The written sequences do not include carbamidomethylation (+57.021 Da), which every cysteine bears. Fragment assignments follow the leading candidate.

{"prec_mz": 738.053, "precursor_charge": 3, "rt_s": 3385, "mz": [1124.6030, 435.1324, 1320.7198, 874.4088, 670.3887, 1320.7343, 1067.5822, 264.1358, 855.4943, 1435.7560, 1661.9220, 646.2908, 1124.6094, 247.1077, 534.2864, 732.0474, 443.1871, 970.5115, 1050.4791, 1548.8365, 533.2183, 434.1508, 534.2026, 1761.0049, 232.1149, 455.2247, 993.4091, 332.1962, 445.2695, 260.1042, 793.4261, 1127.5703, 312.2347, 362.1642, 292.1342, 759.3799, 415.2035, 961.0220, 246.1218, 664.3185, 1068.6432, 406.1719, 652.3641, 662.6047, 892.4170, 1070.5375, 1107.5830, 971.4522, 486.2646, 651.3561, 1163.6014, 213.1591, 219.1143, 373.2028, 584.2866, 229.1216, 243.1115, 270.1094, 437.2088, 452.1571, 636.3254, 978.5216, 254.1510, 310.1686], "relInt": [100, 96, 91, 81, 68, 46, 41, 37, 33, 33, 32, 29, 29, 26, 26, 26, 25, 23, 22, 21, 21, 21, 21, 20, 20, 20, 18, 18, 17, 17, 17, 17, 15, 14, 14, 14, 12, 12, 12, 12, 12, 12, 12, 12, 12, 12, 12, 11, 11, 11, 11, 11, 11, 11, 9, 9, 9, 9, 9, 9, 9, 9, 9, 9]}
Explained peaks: 213.1591 = internal VI, 254.1510 = internal PVG, 260.1042 = internal CV, 264.1358 = a2, 270.1094 = internal GPD, 292.1342 = b2, 332.1962 = y3, 434.1508 = b3-18, 435.1324 = b3-17, 445.2695 = y4, 452.1571 = b3, 533.2183 = b4-18, 534.2026 = b4-17, 534.2864 = y10(2+), 646.2908 = b5-18, 652.3641 = y13-17(2+), 664.3185 = b5, 670.3887 = y6, 732.0474 = precursor-18(3+), 759.3799 = b6-18, 855.4943 = y8, 874.4088 = b7-18, 892.4170 = b7, 961.0220 = y18(2+), 971.4522 = b8-18, 1067.5822 = y10, 1070.5375 = b9-18, 1107.5830 = y11-17, 1124.6030 = y11, 1127.5703 = b10-18, 1320.7198 = y13, 1435.7560 = y14, 1548.8365 = y15, 1661.9220 = y16, 1761.0049 = y17
Sequence: QYCVILDPVGPDGKPQLGQK, very strong, 99%
PTMs: only the fixed ones
Calculated monoisotopic mass: 2211.1358 Da
Share of listed intensity explained: 69%
Backbone bonds with an ion: 12 of 19
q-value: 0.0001
Precursor neutral mass: 2211.137 Da

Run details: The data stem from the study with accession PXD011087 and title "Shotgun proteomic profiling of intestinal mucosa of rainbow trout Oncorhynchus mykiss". Source species: Oncorhynchus mykiss. Digested with trypsin. MS/MS acquired on TripleTOF 5600.